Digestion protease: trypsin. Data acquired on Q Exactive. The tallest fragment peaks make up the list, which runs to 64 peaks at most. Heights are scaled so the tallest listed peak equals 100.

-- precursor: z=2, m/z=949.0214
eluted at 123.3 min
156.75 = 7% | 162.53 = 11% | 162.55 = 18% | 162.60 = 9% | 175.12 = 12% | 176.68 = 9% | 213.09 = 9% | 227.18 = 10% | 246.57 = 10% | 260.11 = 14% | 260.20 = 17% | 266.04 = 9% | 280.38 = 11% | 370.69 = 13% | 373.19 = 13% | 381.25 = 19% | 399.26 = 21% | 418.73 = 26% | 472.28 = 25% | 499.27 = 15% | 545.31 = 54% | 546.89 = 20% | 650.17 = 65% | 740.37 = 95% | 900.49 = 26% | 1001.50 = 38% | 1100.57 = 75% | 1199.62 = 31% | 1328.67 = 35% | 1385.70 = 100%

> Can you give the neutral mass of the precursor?
1896.028 Da, which is the difference m/z − 1.00728 multiplied by 2.

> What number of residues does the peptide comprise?
The peptide is 18 residues long.

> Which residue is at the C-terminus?
Arginine (R)

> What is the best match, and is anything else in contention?
* LITAIGEVVNNDIVVGDR - 99%

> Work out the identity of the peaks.
y13 (1385.70); y10 (1100.57); y5 (545.31); y9 (1001.50); y12 (1328.67); y11 (1199.62); b4 (399.26); b4-H2O (381.25); y1 (175.12); b2 (227.18)

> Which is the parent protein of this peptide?
Alpha-1,4 glucan phosphorylase (LOC113105738, A0A6P6PR34, Carassius auratus), residues 623 to 640.

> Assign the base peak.
Peak at m/z 1385.70, assigned y13: the last 13 residues (GEVVNNDIVVGDR), charge 1+.